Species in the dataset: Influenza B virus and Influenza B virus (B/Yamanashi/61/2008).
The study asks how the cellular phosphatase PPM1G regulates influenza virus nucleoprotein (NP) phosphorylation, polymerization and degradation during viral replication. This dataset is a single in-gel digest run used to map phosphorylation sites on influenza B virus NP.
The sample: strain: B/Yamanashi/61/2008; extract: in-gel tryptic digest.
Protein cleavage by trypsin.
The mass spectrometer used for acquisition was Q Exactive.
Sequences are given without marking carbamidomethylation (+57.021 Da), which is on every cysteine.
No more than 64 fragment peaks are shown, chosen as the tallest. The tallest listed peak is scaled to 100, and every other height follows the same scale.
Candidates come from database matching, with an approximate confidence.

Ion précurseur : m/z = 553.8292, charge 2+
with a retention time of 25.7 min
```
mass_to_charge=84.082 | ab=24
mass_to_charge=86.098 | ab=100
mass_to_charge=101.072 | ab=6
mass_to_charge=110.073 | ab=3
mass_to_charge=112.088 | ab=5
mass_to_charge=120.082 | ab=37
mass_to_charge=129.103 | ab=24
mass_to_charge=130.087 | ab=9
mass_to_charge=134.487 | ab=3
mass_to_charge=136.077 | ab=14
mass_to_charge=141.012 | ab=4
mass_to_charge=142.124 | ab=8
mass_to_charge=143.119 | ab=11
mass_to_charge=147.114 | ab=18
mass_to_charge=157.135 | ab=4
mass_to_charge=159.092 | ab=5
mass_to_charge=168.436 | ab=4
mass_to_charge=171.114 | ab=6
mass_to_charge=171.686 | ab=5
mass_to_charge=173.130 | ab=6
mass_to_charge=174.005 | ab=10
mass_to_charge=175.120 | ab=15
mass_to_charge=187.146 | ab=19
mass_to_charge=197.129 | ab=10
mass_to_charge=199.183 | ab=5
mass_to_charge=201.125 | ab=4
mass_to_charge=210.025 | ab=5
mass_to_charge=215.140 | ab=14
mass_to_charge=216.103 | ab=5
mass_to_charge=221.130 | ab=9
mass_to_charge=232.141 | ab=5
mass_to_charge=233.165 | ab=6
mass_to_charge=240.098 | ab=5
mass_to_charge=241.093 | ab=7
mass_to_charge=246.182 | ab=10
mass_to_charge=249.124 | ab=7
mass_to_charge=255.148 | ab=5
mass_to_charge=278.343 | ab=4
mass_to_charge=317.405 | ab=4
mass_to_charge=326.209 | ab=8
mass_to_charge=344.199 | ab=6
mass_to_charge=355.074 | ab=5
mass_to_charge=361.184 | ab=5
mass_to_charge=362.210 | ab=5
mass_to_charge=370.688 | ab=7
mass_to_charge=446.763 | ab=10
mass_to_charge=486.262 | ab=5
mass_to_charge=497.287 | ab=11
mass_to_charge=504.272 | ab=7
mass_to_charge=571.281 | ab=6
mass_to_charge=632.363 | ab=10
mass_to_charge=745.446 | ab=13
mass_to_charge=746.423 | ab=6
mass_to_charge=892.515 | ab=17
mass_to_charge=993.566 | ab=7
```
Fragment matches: imm. K-NH3 (84.082); imm. L/I (86.098); imm. F (120.082); y_1-H2O (129.103); y_1-NH3 (130.087); y_1 (147.114); a_2 (187.146); b_2-H2O (197.129); b_2 (215.140); int. TF-CO (221.130); y_2 (246.182); int. TF (249.124); b_3-H2O (344.199); b_3 (362.210); y_7(2+) (446.763); y_4-H2O (486.262); y_8(2+) (497.287); y_4 (504.272); y_5 (632.363); y_6 (745.446); y_7 (892.515); y_8 (993.566)
Best candidate: ITFLKEEVK [near certain, 99%]
Formula: C52H87N11O15; Theoretical neutral mass: 1105.6383 Da; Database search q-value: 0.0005; From protein: Nucleoprotein (NP, A0A6G9JWQ2); Taxon: Influenza B; Residues the ladder does not order: none